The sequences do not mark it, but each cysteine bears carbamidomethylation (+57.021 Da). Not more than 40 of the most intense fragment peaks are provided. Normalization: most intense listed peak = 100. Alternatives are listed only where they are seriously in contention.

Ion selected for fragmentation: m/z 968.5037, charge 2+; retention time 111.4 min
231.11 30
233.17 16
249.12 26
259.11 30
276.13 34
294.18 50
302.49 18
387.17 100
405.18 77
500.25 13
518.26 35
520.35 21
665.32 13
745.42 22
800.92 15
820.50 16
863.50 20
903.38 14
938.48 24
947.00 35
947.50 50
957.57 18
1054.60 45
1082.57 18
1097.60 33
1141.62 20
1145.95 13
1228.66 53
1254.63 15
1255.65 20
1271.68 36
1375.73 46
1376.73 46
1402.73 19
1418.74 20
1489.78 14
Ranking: none found

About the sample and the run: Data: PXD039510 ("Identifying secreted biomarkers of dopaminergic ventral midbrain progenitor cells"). Taxon: Homo sapiens. Proteolytic enzyme: trypsin. The spectra were recorded with HCD fragmentation.